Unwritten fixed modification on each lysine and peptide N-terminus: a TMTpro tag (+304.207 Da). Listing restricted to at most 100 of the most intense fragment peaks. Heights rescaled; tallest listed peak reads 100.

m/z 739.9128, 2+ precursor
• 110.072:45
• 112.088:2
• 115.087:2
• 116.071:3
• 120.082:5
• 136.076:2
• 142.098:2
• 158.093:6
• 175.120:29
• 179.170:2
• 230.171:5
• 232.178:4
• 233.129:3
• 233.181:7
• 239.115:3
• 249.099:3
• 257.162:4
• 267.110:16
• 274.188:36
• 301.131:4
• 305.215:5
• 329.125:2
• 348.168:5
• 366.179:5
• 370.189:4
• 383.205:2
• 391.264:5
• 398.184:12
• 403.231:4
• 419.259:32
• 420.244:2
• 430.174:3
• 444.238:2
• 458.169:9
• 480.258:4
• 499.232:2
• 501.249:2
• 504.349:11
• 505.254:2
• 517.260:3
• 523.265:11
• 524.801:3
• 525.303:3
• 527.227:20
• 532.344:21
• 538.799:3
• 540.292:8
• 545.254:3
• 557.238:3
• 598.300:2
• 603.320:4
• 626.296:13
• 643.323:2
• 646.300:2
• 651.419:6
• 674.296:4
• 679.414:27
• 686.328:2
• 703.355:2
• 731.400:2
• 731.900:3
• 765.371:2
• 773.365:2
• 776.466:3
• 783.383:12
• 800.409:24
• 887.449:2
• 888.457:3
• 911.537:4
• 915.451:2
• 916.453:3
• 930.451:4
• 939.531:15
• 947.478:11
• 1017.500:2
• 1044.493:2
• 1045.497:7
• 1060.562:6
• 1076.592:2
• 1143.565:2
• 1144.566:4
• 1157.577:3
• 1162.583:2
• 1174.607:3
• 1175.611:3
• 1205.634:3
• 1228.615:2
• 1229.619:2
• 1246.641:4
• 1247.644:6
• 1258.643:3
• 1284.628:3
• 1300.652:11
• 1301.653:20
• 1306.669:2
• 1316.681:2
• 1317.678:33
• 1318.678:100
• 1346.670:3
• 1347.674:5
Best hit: NIFPYHEVR, probability 99%
Mods: only the fixed ones
Elemental formula: C63[13C]7H104N16[15N]2O17
Theoretical neutral mass: 1477.8002 Da
Share of listed intensity explained: 58%
Bonds covered: 8 of 8
Source protein: Glycogen debranching enzyme (Agl, F8VPN4)
Residues: 1304-1312
Organism: Mus musculus
Measured neutral mass: 1477.811 Da
Stretches of unproven order: none
Marked peaks:
175.120,y1
274.188,y2
403.231,y3
540.292,y4
703.355,y5
800.409,y6
947.478,y7
1060.562,y8
419.259,b1
532.344,b2
679.414,b3
776.466,b4
939.531,b5
1076.592,b6
538.799,b6(2+)
1205.634,b7
603.320,b7(2+)
158.093,y1-NH3
257.162,y2-NH3
523.265,y4-NH3
686.328,y5-NH3
783.383,y6-NH3
930.451,y7-NH3
391.264,a1
504.349,a2
651.419,a3
911.537,a5
731.400,prec-NH3(2+)
239.115,internal-HE-CO
249.099,internal-HE-H2O
267.110,internal-HE
301.131,internal-YH
348.168,internal-HEV-H2O
366.179,internal-HEV
398.184,internal-PYH
430.174,internal-YHE
527.227,internal-PYHE
545.254,internal-FPYH
626.296,internal-PYHEV
110.072,imm(H)
112.088,imm(R-NH3)
120.082,imm(F)
136.076,imm(Y)
305.215,cleaved tag
731.900,prec-NH3(2+) iso1

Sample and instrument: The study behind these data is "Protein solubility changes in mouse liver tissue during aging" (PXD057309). This sample is of Mus musculus origin. Sample details: run type: fraction series; material: liver; fraction: 48. Peptides were produced with trypsin as the protease. Note that the data were acquired on Orbitrap Exploris 480 with HCD fragmentation.